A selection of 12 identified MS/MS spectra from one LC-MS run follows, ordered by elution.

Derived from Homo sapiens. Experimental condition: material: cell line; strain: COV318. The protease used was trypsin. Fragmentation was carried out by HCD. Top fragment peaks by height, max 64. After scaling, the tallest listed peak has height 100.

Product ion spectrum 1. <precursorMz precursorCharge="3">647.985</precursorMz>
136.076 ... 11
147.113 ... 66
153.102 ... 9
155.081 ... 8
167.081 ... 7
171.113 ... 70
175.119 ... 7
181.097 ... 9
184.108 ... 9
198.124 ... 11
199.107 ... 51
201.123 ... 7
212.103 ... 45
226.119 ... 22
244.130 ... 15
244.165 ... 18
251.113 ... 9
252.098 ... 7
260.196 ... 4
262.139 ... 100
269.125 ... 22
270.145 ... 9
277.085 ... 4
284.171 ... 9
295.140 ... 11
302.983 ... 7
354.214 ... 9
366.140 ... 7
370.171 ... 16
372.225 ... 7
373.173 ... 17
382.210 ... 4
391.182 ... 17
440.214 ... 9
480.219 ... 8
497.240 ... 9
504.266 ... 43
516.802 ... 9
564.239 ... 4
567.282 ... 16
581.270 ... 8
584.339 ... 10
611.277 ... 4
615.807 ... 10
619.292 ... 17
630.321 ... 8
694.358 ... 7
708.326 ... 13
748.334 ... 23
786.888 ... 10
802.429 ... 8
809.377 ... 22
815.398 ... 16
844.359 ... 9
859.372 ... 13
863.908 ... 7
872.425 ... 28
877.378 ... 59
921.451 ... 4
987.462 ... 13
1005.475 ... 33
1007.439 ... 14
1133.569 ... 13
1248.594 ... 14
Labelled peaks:
147.113 y(1)
262.139 y(2)
391.182 y(3)
504.266 y(4)
619.292 y(5)
748.334 y(6)
877.378 y(7)
1005.475 y(8)
1133.569 y(9)
567.282 y(9)^2
1248.594 y(10)
786.888 y(13)^2
815.398 y(14)^2
872.425 y(15)^2
199.107 b(2)
370.171 b(4)
581.270 b(6)
694.358 b(7)
809.377 b(8)
244.130 y(2)-H2O
373.173 y(3)-H2O
859.372 y(7)-H2O
987.462 y(8)-H2O
863.908 y(15)-NH3^2
181.097 b(2)-H2O
295.140 b(3)-H2O
564.239 b(6)-NH3
171.113 a(2)
155.081 int GP
184.108 int PN-CO
212.103 int PN
269.125 int PNG
372.225 int DKK
382.210 int GPNI
440.214 int PNID
480.219 int PNGPN
First choice: TPNGPNIDKKEEDLEDK 99%
Calculated mass: 1940.9327 Da
Residues the ladder does not order: T1-P2, P5-N6

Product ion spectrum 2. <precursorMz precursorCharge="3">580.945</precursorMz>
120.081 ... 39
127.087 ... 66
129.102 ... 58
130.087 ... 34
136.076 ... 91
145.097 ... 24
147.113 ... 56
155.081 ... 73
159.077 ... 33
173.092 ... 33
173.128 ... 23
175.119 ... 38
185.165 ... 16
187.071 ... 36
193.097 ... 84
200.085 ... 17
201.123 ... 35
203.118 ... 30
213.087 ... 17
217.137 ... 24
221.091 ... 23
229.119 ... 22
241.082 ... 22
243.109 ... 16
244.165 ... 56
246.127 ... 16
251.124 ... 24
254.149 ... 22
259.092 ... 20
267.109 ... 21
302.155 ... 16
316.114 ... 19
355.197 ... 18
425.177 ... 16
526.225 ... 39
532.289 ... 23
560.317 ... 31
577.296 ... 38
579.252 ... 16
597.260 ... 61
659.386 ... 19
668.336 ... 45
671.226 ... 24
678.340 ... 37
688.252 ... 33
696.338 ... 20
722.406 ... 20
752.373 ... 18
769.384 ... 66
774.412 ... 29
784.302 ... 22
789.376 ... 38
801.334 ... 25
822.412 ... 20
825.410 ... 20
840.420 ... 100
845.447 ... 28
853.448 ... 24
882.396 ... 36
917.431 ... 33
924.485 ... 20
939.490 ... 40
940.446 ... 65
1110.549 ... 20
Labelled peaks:
147.113 y(1)
244.165 y(2)
668.336 y(6)
769.384 y(7)
840.420 y(8)
939.490 y(9)
155.081 b(2)
688.252 b(6)
801.334 b(7)
129.102 y(1)-H2O
130.087 y(1)-NH3
355.197 y(3)-H2O
822.412 y(8)-H2O
671.226 b(6)-NH3
882.396 b(8)-H2O
127.087 a(2)
425.177 int GTHE
First choice: GPMNQC[Carbamidomethyl]LVATGTHEPK picked at isotope +1 90%
Calculated mass: 1738.8131 Da
Residues the ladder does not order: G1-P2, M3-C6, G11-E14

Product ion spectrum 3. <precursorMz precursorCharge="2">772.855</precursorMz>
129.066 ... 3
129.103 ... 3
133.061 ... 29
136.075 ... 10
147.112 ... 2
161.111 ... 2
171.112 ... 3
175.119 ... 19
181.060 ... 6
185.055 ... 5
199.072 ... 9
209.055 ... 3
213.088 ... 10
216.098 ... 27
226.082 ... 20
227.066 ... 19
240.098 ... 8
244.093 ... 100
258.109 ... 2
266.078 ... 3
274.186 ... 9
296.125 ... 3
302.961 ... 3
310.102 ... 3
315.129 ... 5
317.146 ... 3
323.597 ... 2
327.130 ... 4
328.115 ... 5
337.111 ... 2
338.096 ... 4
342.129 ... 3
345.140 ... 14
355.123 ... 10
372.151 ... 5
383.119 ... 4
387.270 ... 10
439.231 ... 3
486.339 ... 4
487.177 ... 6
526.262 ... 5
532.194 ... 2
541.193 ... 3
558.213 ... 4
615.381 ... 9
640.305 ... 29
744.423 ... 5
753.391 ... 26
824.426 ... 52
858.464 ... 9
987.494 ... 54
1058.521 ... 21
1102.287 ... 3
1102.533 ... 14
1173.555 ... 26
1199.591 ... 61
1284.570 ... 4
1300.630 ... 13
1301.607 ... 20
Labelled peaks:
175.119 y(1)
274.186 y(2)
387.270 y(3)
486.339 y(4)
615.381 y(5)
744.423 y(6)
858.464 y(7)
1102.533 y(9)
1199.591 y(10)
1300.630 y(11)
244.093 b(2)
345.140 b(3)
226.082 b(2)-H2O
227.066 b(2)-NH3
327.130 b(3)-H2O
328.115 b(3)-NH3
216.098 a(2)
317.146 a(3)
213.088 int PD
342.129 int PDE
First choice: DQTPDENEEVIVR picked at isotope +1 90%
Calculated mass: 1542.7162 Da
Residues the ladder does not order: D1-Q2, D5-E6
Another precursor seems to contribute: NEQDAYAINSYTR, charge 2, m/z 772.85; its peaks: b(3) 372.151, y(3) 439.231, b(4) 487.177, y(4) 526.262, b(5) 558.213, y(5) 640.305, y(6) 753.391, y(7) 824.426, y(9) 1058.521, y(10) 1173.555, y(11) 1301.607

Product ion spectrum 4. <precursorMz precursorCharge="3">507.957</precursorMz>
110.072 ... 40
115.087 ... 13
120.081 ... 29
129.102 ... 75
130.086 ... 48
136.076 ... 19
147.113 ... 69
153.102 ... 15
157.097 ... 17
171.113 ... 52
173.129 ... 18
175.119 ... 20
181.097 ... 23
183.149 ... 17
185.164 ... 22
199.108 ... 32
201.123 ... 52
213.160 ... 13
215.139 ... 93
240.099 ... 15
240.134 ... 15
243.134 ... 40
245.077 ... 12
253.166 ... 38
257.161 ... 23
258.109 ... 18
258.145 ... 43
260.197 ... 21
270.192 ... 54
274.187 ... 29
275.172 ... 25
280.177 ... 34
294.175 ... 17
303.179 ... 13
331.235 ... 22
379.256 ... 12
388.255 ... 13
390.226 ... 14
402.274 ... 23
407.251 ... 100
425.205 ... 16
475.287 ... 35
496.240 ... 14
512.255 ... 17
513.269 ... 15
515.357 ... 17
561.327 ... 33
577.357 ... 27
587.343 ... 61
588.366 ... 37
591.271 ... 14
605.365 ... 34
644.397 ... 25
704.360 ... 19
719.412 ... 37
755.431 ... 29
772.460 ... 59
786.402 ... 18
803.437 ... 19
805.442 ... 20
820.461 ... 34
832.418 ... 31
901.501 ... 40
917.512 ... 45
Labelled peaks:
147.113 y(1)
275.172 y(2)
388.255 y(3)
475.287 y(4)
588.366 y(5)
719.412 y(6)
820.461 y(7)
917.512 y(8)
270.192 b(2)
407.251 b(3)
303.179 b(5)^2
129.102 y(1)-H2O
130.086 y(1)-NH3
257.161 y(2)-H2O
258.145 y(2)-NH3
253.166 b(2)-NH3
390.226 b(3)-NH3
587.343 b(5)-H2O
294.175 b(5)-H2O^2
379.256 a(3)
110.072 Imm-H
First choice: LRHPTPTMLSIQK 99%
Calculated mass: 1520.8497 Da
Residues the ladder does not order: L1-R2, P4-T5

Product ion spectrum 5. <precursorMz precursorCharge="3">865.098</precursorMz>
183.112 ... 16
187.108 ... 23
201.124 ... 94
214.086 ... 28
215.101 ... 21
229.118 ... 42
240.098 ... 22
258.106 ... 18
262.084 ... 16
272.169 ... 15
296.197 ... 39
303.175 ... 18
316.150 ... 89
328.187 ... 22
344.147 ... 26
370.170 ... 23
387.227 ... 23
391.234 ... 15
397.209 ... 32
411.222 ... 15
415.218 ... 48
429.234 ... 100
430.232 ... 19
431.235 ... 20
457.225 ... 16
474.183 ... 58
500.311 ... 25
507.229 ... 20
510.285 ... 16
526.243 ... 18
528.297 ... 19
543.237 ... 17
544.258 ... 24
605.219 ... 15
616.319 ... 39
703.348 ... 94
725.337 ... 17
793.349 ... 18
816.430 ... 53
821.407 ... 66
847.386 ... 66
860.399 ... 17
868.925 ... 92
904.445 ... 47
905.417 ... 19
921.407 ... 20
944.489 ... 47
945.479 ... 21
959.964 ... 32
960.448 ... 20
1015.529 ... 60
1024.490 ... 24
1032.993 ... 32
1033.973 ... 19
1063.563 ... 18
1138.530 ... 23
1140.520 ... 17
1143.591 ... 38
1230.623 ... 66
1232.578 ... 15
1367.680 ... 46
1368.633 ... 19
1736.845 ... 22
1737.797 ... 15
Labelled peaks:
303.175 y(2)
431.235 y(3)
616.319 y(5)
703.348 y(6)
816.430 y(7)
944.489 y(8)
1015.529 y(9)
1143.591 y(10)
1230.623 y(11)
1367.680 y(12)
1736.845 y(16)
868.925 y(16)^2
904.445 y(17)^2
1032.993 y(19)^2
201.124 b(2)
429.234 b(4)
528.297 b(5)
945.479 b(18)^2
959.964 y(18)-NH3^2
1024.490 y(19)-NH3^2
183.112 b(2)-H2O
296.197 b(3)-H2O
411.222 b(4)-H2O
500.311 a(5)
187.108 int DV-CO
215.101 int DV
229.118 int LD
240.098 int EQ-H2O
258.106 int EQ
316.150 int SLD
328.187 int LDV
344.147 int DVE
370.170 int PSGQ
415.218 int SLDV
507.229 int PSGQH
First choice: LSLDVEQAPSGQHSQAQLSGQQQR picked at isotope +1 90%
Calculated mass: 2591.2688 Da
Residues the ladder does not order: L1-S2, L3-D4, E6-Q7, P9-Q12, G20-Q21, Q23-R24

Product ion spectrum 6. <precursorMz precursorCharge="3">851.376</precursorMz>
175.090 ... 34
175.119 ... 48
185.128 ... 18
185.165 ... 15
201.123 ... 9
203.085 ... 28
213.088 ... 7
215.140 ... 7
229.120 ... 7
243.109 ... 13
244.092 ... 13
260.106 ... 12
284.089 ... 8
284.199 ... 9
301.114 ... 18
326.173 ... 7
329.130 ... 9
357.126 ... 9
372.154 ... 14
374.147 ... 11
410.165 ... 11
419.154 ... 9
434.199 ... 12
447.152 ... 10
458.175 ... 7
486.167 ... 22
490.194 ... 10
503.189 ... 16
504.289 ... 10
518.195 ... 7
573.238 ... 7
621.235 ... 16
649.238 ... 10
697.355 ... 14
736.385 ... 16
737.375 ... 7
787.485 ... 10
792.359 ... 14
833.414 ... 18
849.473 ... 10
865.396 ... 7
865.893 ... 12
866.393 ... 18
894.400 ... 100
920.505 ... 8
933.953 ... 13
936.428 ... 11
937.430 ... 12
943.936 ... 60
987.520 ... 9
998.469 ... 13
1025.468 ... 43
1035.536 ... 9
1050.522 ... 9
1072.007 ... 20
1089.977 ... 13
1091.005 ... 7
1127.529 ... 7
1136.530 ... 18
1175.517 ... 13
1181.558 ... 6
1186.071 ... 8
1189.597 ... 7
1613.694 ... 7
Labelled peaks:
175.119 y(1)
434.199 y(4)
792.359 y(14)^2
865.893 y(15)^2
894.400 y(16)^2
943.936 y(17)^2
1025.468 y(18)^2
1089.977 y(19)^2
1175.517 y(21)^2
203.085 b(2)
260.106 b(3)
374.147 b(4)
503.189 b(5)
357.126 b(4)-NH3
486.167 b(5)-NH3
175.090 a(2)
243.109 int AGN
244.092 int NE
301.114 int GNE
372.154 int AGNE
866.393 y(15)^2 M+1
First choice: MAGNEYVGFSNATFQSERESGDR 90%
Calculated mass: 2551.1034 Da
Residues the ladder does not order: M1-A2, S10-E19, S20-D22

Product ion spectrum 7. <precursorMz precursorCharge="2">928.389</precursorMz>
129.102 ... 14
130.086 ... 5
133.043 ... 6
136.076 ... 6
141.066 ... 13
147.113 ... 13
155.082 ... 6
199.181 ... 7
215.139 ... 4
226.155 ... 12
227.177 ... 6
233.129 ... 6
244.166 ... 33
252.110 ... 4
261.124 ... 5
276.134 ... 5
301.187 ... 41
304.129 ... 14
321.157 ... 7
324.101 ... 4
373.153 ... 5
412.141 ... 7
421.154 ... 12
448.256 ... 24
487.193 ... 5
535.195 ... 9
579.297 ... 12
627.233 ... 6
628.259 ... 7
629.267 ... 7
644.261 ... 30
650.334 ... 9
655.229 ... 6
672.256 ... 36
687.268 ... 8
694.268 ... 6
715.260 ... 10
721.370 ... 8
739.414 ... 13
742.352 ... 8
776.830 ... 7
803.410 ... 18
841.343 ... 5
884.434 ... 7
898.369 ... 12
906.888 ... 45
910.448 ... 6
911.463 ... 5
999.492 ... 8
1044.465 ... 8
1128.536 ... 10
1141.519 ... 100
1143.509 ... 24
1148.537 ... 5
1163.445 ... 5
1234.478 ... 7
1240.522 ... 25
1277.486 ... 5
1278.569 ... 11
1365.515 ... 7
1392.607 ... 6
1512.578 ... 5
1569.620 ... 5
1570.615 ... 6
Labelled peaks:
147.113 y(1)
244.166 y(2)
301.187 y(3)
448.256 y(4)
579.297 y(5)
650.334 y(6)
721.370 y(7)
884.434 y(8)
1044.465 y(9)
1141.519 y(10)
1278.569 y(11)
1392.607 y(12)
776.830 y(13)^2
141.066 b(1)
304.129 b(2)
715.260 b(5)
1277.486 b(10)
129.102 y(1)-H2O
130.086 y(1)-NH3
226.155 y(2)-H2O
276.134 a(2)
687.268 a(5)
155.082 int GP
252.110 int NH
324.101 int YC[Carbamidomethyl]
412.141 int C[Carbamidomethyl]NH
421.154 int PC[Carbamidomethyl]Y
694.268 int PC[Carbamidomethyl]YAAM
133.043 Imm-C(cam)
136.076 Imm-Y
First choice: [Carbamyl]-PYC[Carbamidomethyl]NHPC[Carbamidomethyl]YAAMFGPK 99%
Calculated mass: 1854.7640 Da
Residues the ladder does not order: none

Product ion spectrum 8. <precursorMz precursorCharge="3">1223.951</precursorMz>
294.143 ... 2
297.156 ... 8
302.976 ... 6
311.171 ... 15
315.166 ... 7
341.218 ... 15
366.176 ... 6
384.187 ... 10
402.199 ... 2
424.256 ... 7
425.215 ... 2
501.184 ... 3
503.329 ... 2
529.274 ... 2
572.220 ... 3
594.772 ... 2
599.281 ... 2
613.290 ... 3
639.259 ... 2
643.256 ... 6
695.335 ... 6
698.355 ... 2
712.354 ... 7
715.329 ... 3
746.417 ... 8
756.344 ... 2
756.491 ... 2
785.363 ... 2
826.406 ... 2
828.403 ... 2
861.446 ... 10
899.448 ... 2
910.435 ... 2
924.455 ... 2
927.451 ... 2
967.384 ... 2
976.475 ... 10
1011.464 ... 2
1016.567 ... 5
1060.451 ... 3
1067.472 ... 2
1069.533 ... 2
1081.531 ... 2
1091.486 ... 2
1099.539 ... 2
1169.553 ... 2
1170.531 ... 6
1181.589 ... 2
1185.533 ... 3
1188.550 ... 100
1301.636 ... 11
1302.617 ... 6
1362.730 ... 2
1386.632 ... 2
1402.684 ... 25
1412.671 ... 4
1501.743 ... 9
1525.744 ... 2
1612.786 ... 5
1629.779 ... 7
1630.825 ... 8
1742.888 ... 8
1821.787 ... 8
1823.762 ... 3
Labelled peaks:
503.329 y(4)
746.417 y(6)
861.446 y(7)
976.475 y(8)
1091.486 y(9)
1188.550 y(10)
594.772 y(10)^2
1301.636 y(11)
1402.684 y(12)
1501.743 y(13)
1742.888 y(15)
315.166 b(3)
402.199 b(4)
613.290 b(6)
712.354 b(7)
826.406 b(8)
927.451 b(9)
1099.539 b(11)
1170.531 y(10)-H2O
1612.786 y(14)-NH3
297.156 b(3)-H2O
384.187 b(4)-H2O
695.335 b(7)-NH3
910.435 b(9)-NH3
1011.464 b(10)-NH3
1081.531 b(11)-H2O
1169.553 b(12)-NH3
311.171 int PNV
341.218 int LNI
425.215 int PNVN
First choice: INSSPNVNTTASGVEDLNIIQVTIPDDDNERLSK picked at isotope +1 90%
Calculated mass: 3667.8177 Da
Residues the ladder does not order: I1-S3, P5-N6, T10-A11, S12-I19, I20-Q21, N29-E30, R31-K34

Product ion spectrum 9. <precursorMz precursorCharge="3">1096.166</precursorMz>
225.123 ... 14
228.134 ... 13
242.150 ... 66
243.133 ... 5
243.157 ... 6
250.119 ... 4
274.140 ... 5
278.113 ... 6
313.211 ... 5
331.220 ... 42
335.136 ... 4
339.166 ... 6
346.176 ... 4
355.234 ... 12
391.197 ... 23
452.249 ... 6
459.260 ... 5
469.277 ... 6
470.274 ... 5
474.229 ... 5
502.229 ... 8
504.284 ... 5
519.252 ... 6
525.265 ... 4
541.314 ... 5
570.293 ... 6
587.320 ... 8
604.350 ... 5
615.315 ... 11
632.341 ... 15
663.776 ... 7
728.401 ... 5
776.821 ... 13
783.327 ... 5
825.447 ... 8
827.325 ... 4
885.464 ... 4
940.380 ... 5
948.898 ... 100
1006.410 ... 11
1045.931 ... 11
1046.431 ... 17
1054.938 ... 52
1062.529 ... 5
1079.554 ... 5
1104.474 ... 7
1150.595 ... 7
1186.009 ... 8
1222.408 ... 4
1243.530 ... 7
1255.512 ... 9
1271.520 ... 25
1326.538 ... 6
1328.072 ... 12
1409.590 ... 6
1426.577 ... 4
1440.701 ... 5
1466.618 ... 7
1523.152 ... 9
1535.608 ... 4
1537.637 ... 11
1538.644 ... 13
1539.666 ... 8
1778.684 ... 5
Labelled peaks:
331.220 y(2)
1326.538 y(11)
663.776 y(11)^2
776.821 y(13)^2
948.898 y(16)^2
1006.410 y(17)^2
1054.938 y(18)^2
1104.474 y(19)^2
1186.009 y(20)^2
1328.072 y(23)^2
1466.618 y(25)^2
242.150 b(2)
355.234 b(3)
469.277 b(4)
632.341 b(5)
1079.554 b(9)
313.211 y(2)-H2O
1535.608 y(13)-NH3
940.380 y(16)-NH3^2
1045.931 y(18)-H2O^2
1046.431 y(18)-NH3^2
225.123 b(2)-NH3
452.249 b(4)-NH3
615.315 b(5)-NH3
728.401 b(6)-NH3
1062.529 b(9)-NH3
228.134 int LN
250.119 int NY-CO
278.113 int NY
335.136 int GNY
391.197 int LNY
504.284 int LNYL
519.252 int QLNY
First choice: LQLNYLGNYVPN[Deamidated]GWTPEGGC[Carbamidomethyl]GFC[Carbamidomethyl]NQDRR 90%
Calculated mass: 3285.4720 Da
Residues the ladder does not order: L1-Q2, L6-N8, G13-T15, P16-E17, G18-D26

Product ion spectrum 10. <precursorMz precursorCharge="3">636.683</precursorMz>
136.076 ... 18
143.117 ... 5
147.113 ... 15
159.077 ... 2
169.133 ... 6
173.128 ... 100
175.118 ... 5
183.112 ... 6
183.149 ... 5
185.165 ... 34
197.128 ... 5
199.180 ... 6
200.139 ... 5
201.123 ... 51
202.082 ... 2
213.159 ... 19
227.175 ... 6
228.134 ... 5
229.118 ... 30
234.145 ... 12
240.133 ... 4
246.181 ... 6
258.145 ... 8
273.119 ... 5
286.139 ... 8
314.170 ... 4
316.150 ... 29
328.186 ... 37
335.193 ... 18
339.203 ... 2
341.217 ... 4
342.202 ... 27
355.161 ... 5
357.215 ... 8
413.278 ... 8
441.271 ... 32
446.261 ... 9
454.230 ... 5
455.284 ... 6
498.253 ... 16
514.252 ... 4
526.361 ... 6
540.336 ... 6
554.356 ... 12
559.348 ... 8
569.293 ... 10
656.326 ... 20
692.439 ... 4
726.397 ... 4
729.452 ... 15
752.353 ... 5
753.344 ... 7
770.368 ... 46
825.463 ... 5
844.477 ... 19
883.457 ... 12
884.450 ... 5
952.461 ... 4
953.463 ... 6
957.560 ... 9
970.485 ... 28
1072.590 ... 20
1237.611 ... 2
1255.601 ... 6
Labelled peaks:
147.113 y(1)
234.145 y(2)
335.193 y(3)
498.253 y(4)
569.293 y(5)
656.326 y(6)
770.368 y(7)
883.457 y(8)
970.485 y(9)
213.159 b(2)
328.186 b(3)
441.271 b(4)
554.356 b(5)
825.463 b(8)
752.353 y(7)-H2O
753.344 y(7)-NH3
953.463 y(9)-NH3
1237.611 y(12)-H2O
185.165 a(2)
413.278 a(4)
526.361 a(5)
159.077 int SA
173.128 int IS-CO
183.112 int IS-H2O
199.180 int LI-CO
200.139 int IN-CO
201.123 int IS
202.082 int NS
227.175 int LI
228.134 int IN
229.118 int LD
240.133 int GIS-H2O
258.145 int GIS
273.119 int NSA
286.139 int N[Deamidated]GI
342.202 int LDL
455.284 int LDLI
136.076 Imm-Y
First choice: VLDLIVN[Deamidated]GISINSAYTSK 99%
Calculated mass: 1907.0252 Da
Residues the ladder does not order: V1-L2, V6-G8

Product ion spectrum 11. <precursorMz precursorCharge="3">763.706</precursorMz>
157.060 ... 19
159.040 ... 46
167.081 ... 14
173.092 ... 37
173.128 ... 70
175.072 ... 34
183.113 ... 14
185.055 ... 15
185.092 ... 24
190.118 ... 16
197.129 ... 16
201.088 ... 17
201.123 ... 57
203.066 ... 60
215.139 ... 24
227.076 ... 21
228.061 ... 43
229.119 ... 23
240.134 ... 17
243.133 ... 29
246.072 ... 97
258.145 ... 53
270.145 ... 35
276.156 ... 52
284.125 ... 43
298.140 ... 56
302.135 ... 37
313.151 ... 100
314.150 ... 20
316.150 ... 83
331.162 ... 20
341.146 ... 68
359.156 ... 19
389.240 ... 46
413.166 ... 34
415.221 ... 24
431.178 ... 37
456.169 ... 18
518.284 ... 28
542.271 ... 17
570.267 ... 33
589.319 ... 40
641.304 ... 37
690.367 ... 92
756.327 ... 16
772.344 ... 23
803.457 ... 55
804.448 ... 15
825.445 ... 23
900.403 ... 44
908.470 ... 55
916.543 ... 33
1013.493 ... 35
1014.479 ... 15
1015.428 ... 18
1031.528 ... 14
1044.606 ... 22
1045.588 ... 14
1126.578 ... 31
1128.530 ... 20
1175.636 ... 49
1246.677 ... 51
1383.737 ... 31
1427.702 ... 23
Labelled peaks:
276.156 y(2)
389.240 y(3)
518.284 y(4)
589.319 y(5)
690.367 y(6)
803.457 y(7)
916.543 y(8)
1175.636 y(10)
1246.677 y(11)
1383.737 y(12)
908.470 y(16)^2
159.040 b(1)
246.072 b(2)
359.156 b(3)
258.145 y(2)-H2O
228.061 b(2)-H2O
341.146 b(3)-H2O
456.169 b(4)-H2O
331.162 a(3)
167.081 int PS-H2O
173.092 int TA
173.128 int SL-CO
183.113 int SL-H2O
185.092 int PS
197.129 int LT-H2O
201.088 int AE
201.123 int SL
215.139 int LT
229.119 int LD
243.133 int EI
284.125 int TAE-H2O
298.140 int SLD-H2O
302.135 int TAE
316.150 int SLD
415.221 int LTAE
570.267 int PSFTH
641.304 int PSFTHA
First choice: [Carbamyl]-DSLDPSFTHAMQLLTAEIEK 99%
Calculated mass: 2288.0995 Da
Residues the ladder does not order: P5-T8, M11-Q12, E19-K20

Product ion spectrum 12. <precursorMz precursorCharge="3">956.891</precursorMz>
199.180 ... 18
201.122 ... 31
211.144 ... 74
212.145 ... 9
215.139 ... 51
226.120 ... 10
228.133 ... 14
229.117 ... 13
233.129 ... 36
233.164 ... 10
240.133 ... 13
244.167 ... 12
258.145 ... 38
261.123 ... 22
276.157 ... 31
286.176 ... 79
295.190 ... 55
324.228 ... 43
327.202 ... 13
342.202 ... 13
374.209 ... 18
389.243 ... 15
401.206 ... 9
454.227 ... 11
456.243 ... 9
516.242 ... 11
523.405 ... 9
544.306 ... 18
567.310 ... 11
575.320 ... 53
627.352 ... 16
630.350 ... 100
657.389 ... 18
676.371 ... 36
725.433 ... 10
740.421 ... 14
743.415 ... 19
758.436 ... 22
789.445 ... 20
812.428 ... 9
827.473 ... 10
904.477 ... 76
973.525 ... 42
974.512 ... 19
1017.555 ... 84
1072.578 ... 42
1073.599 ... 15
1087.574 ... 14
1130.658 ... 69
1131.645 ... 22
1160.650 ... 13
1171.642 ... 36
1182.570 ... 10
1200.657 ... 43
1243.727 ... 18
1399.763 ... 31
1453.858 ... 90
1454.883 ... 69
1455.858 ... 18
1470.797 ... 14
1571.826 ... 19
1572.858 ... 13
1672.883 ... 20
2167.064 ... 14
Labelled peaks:
276.157 y(2)
389.243 y(3)
575.320 y(4)
676.371 y(5)
789.445 y(6)
904.477 y(7)
1017.555 y(8)
1130.658 y(9)
1243.727 y(10)
1453.858 y(12)
215.139 b(2)
758.436 b(7)
258.145 y(2)-H2O
1131.645 y(20)-H2O^2
627.352 b(6)-H2O
740.421 b(7)-H2O
324.228 int LPL
342.202 int LLD
374.209 int IPY
516.242 int DLTW
First choice: TIPYLGLLTSQNLPLLLLDLTWLEK picked at isotope +1 90%
Calculated mass: 2866.6460 Da
Residues the ladder does not order: T1-I2, P3-L7, L8-L13, P14-L15, E24-K25